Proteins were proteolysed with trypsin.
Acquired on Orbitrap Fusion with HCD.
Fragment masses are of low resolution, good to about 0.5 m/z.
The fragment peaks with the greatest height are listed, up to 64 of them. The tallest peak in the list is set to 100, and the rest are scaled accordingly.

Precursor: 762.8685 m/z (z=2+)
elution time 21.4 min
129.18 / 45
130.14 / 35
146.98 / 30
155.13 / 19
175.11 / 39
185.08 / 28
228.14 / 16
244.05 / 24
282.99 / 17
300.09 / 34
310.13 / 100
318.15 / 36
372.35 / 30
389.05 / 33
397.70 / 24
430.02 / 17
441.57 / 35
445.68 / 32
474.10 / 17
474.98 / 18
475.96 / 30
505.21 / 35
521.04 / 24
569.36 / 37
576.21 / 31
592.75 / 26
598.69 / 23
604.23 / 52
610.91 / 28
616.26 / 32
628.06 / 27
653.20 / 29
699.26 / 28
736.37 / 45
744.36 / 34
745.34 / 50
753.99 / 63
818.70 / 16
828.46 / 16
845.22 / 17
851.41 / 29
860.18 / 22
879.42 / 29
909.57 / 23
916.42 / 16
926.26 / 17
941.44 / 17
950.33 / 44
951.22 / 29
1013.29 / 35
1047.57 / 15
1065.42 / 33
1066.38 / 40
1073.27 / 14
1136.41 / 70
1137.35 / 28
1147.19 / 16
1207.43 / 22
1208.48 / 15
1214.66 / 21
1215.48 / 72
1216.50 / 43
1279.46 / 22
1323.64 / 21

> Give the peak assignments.
146.98 → y1 +K
310.13 → y2 +Y
879.42 → y7
950.33 → y8 +A
475.96 → y8++
1065.42 → y9 +D
1136.41 → y10 +A
1207.43 → y11 +A
604.23 → y11++
318.15 → b3 +TTD
389.05 → b4 +A
1215.48 → b12
185.08 → b2-H2O
300.09 → b3-H2O
628.06 → b7-H2O
175.11 → a2
753.99 → prec-H2O++
951.22 → y8 iso1
1137.35 → y10 iso1
1208.48 → y11 iso1
1216.50 → b12 iso1

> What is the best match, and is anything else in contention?
1) TTDAADALQRGDYK 0.99

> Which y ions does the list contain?
y1, y2, y7, y8, y9, y10 and y11.

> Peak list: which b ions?
b3, b4 and b12.

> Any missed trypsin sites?
The enzyme failed to cut after R10, giving a count of 1.